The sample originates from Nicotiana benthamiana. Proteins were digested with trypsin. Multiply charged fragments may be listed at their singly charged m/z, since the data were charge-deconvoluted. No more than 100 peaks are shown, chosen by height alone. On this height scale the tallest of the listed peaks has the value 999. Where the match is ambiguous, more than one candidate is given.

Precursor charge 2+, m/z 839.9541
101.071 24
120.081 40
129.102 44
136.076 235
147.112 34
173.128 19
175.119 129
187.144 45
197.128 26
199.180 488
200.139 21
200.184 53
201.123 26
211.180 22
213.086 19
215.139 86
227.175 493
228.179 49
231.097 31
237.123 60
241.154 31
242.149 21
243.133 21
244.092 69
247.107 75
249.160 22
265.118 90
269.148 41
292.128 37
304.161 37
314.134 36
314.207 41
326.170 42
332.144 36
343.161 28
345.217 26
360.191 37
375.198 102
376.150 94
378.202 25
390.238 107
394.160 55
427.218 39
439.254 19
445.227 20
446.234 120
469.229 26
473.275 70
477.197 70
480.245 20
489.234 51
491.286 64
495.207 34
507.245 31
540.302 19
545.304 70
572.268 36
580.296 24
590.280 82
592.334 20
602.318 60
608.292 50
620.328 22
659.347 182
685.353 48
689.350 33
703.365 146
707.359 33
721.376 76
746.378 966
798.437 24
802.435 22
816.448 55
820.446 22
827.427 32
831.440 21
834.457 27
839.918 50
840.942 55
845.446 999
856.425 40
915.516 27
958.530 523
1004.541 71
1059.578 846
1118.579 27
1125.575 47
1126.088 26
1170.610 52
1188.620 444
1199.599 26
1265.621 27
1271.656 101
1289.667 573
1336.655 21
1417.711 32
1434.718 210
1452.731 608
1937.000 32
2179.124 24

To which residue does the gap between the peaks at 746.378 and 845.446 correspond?
The observed gap, 99.068, agrees with the residue mass of valine (V), 99.068.

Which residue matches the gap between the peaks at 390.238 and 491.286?
The gap is 101.048, which matches threonine (T), residue mass 101.048.

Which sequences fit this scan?
IIYTETLVSNVAAER (near certain, 99%)

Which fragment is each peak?
136.076 Y immonium, 175.119 y1, 187.144 int TL-CO, 197.128 int TL-H2O, 199.180 a2, 200.184 a2 isotope, 213.086 int TE-H2O, 215.139 int TL, 227.175 b2, 228.179 b2 isotope, 231.097 int TE, 237.123 int YT-CO, 242.149 int VAA, 247.107 int YT-H2O, 265.118 int YT, 304.161 y2, 314.134 int TET-H2O, 314.207 int TLV, 332.144 int TET, 360.191 int IYT-H2O, 375.198 y3, 376.150 int YTE-H2O, 378.202 int IYT, 390.238 b3, 394.160 int YTE, 445.227 int TETL, 446.234 y4, 473.275 b4-H2O, 491.286 b4, 495.207 int YTET, 507.245 int IYTE, 545.304 y5, 592.334 a5, 602.318 b5-H2O, 620.328 b5, 659.347 y6, 703.365 b6-H2O, 721.376 b6, 746.378 y7, 816.448 b7-H2O, 831.440 precursor-NH3(2+), 834.457 b7, 845.446 y8, 915.516 b8-H2O, 958.530 y9, 1059.578 y10, 1170.610 y11-H2O, 1188.620 y11, 1271.656 y12-H2O, 1289.667 y12, 1434.718 y13-H2O, 1452.731 y13

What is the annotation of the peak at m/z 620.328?
Identity of m/z 620.328: b5 - the first 5 residues (IIYTE), charge 1+.

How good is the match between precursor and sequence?
The expected m/z is 839.9542, making the error -0.1 ppm.

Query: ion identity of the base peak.
The signal at m/z 845.446 is annotated y8: the last 8 residues (VSNVAAER), charge 1+.